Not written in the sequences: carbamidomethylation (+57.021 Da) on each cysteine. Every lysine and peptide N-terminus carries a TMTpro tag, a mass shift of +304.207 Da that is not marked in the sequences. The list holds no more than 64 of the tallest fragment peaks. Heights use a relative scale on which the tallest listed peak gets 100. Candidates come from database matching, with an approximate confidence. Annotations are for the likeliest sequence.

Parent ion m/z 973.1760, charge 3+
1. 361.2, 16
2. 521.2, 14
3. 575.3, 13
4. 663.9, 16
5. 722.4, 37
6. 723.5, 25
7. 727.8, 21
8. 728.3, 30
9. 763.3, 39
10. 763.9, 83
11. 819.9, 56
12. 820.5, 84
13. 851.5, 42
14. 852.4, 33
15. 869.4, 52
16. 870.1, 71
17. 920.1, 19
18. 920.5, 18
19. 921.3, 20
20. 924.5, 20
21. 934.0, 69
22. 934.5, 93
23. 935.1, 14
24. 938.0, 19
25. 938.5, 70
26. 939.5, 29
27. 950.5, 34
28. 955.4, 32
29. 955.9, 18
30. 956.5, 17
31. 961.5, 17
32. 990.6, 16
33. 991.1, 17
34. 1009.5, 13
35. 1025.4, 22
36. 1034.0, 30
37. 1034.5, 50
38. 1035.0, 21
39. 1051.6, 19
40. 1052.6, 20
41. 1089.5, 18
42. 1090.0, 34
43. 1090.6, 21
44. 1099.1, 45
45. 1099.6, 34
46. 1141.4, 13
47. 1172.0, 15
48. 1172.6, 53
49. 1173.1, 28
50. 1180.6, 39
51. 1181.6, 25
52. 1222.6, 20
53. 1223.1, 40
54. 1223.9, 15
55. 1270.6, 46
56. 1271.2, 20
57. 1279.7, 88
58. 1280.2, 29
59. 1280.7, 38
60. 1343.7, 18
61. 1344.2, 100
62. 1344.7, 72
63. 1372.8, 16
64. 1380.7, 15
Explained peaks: y3 = 361.2 | y5 = 575.3 | y6 = 722.4 | y7 = 851.5 | y8 = 938.5 | y9 = 1051.6 | y10 = 1180.6 | y11 = 1279.7 | b12^2+ = 763.3 | b13^2+ = 819.9 | b14^2+ = 869.4 | b15^2+ = 934.5 | b16^2+ = 990.6 | b17^2+ = 1034.0 | b18^2+ = 1099.1 | b19^2+ = 1172.6 | b20^2+ = 1223.1 | b22^2+ = 1344.2 | y8-H2O = 920.5 | y10 13C = 1181.6
Top candidate: HGLDALELGDEAIVEISEFTLEGR (99%)
PTMs: only the fixed ones | Molecular formula: C122[13C]7H206N30[15N]2O44 | Calculated mass: 2916.5041 Da | Precursor mass error: +0.7 ppm | Explained intensity: 41% | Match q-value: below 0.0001 | From protein: L-O-lysylphosphatidylglycerol synthase (KY5_2160, A0A291Q6K3) | Position in protein: 340-363 | Species: Streptomyces formicae | Observed mass: 2916.506 Da | Stretches of unproven order: H1-A12, G23-R24

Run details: Species sampled: Streptomyces formicae. Experimental condition: material: whole-cell biomass; medium: SFM agar; time: 5 days growth. The sample was digested using trypsin. How were the spectra acquired? On Orbitrap Eclipse, using CID. The fragment scans are low resolution (about ±0.5 m/z).